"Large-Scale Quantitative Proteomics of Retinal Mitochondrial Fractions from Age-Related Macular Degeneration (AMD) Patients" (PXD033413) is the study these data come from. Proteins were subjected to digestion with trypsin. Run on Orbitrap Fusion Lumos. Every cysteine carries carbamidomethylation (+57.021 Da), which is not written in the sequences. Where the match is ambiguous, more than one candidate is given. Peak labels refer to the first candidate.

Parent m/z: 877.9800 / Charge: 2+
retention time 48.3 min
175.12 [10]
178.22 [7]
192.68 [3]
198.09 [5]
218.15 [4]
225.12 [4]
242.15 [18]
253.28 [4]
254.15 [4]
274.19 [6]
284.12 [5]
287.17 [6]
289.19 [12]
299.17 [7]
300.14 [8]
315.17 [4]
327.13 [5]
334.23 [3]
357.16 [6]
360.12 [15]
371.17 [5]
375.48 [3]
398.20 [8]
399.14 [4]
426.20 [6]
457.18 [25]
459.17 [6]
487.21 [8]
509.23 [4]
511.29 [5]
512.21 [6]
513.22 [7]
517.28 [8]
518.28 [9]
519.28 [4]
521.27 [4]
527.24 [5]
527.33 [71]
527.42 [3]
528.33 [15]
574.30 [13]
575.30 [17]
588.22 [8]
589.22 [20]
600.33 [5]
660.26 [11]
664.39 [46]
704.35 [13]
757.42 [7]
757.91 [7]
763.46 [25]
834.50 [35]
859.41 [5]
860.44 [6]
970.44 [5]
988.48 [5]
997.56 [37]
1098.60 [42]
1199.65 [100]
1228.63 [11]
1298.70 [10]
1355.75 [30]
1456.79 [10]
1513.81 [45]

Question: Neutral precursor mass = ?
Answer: 1753.945 Da, calculated as (m/z − 1.00728) × 2.

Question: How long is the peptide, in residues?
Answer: The peptide has 17 residues.

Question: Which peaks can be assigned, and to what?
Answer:
175.12: y1
274.19: y2
527.33: y5
664.39: y6
763.46: y7
834.50: y8
997.56: y9
1098.60: y10
1199.65: y11
600.33: y11 2+
1355.75: y13
1456.79: y14
1513.81: y15
242.15: b2
299.17: b3
1228.63: b12
225.12: b2-NH3
254.15: internal-PGV

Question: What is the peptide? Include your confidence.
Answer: LQGTGVTTYAVHPGVVR
Assignment confidence: 0.99
Other candidates: n/a

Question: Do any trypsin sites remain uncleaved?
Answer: No, none.

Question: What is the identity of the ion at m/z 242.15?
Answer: The m/z 242.15 peak is b2, meaning the first 2 residues (LQ), charge 1+.